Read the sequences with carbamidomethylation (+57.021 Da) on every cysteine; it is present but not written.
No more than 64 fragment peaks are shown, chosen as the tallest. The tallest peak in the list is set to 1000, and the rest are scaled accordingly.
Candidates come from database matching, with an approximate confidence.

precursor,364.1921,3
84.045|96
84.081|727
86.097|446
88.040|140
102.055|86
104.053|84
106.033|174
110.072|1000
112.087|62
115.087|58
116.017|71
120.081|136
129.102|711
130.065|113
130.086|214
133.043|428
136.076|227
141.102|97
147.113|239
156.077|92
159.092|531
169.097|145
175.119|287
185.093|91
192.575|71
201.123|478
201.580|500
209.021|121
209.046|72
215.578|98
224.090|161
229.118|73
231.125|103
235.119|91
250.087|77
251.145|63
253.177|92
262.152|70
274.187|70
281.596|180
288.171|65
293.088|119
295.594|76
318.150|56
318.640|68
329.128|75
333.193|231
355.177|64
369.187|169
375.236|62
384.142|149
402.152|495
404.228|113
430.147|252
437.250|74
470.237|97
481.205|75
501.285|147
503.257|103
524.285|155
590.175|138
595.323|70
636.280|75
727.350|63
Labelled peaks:
* 175.12 = y1 +R
* 274.19 = y2 +V
* 437.25 = y3 +Y
* 524.29 = y4 +S
* 369.19 = b3 +RPD
* 470.24 = b4 +T
* 88.04 = Imm-D
* 112.09 = Imm-R-NH3
* 136.08 = Imm-Y
What it could be:
#1 RPDTPSYVR - fairly high
Modifications: none
Chemical formula: C47H75N15O15
Matched intensity: 11%
Cleavages seen: 6 of 8
Precursor neutral mass: 1089.554 Da

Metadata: The biological source of the sample is Trichuris suis. The peptides come from proteins digested with trypsin. The experiment used Q Exactive as its mass spectrometer.